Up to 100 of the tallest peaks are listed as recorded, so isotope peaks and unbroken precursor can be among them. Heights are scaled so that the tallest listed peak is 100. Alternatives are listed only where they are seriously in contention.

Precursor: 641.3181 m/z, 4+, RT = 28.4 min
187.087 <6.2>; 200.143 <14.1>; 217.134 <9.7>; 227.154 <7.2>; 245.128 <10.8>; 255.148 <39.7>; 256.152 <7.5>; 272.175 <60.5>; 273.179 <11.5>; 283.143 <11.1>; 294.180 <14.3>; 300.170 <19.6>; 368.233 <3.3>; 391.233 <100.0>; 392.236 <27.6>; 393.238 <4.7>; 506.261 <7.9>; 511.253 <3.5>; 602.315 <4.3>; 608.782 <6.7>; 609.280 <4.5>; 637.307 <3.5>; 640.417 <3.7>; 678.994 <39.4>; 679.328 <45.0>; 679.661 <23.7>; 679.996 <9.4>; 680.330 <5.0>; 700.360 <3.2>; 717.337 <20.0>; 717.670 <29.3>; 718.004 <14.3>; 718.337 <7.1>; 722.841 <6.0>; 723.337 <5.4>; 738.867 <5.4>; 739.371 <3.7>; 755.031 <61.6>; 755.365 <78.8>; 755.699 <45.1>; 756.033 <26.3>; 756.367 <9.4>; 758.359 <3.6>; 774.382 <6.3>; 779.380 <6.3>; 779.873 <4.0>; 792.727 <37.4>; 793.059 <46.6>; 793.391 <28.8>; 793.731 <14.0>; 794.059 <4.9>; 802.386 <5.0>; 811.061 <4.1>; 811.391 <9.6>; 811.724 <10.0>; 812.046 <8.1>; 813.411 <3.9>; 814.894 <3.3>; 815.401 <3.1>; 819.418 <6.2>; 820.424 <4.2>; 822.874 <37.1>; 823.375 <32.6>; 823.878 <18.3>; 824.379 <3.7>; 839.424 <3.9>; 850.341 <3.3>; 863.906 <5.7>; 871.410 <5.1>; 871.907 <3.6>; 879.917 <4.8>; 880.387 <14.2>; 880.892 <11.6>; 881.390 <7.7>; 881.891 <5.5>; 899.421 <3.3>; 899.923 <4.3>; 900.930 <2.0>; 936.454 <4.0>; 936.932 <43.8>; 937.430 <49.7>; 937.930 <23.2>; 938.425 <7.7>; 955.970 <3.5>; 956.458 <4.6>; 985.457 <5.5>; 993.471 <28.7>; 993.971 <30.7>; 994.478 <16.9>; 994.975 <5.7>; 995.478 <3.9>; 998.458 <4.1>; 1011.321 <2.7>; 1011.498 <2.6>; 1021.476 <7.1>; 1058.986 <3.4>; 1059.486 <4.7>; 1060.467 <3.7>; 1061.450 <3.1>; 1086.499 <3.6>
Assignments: internal PF-CO = 217.134, internal PF = 245.128, a2 = 272.175, a2+i = 273.179, y2 = 294.180, b2 = 300.170, y3 = 391.233, y3+i = 392.236, y3+2i = 393.238, y4 = 506.261, y10^2 = 602.315, y18^3 = 678.994, y18^3+i = 679.328, y18^3+2i = 679.661, y18^3+3i = 679.996, y19^3 = 717.337, y19^3+i = 717.670, y19^3+2i = 718.004, y19^3+3i = 718.337, y13^2 = 738.867, y13^2+i = 739.371, y20^3 = 755.031, y20^3+i = 755.365, y20^3+2i = 755.699, y20^3+3i = 756.033, b13^2 = 758.359, y14^2 = 774.382, y21^3 = 792.727, y21^3+i = 793.059, y21^3+2i = 793.391, y21^3+3i = 793.731, y7-NH3 = 802.386, b14^2 = 814.894, b14^2+i = 815.401, y7 = 819.418, y7+i = 820.424, b15-NH3^2 = 863.906, b16-NH3^2 = 899.421, b16-NH3^2+i = 899.923, b17-NH3^2 = 955.970, b8-NH3 = 998.458, b19^2 = 1086.499
Candidate: WLIDSRDEATGDRLDALEDPFK, probability 99%
Mass error: +1.4 ppm
Share of listed intensity explained: 59%
Source protein: Succinate dehydrogenase iron-sulfur subunit (CCNA_03641, A0A0H3CC40)
Residues: 203-224
Neutral mass: 2561.243 Da
Order not fixed by the main ion series: S5-E8, T10-D12, A16-E18, F21-K22

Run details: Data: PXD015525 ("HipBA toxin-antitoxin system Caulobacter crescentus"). The origin of the sample is Caulobacter vibrioides NA1000. Sample conditions: strain: NA1000; material: cells; genotype: wild type; time: exponential phase; medium: PYE; extract: SCX fraction, IMAC phosphopeptide enrichment. The digest was prepared with trypsin. Acquisition: HCD on Q Exactive.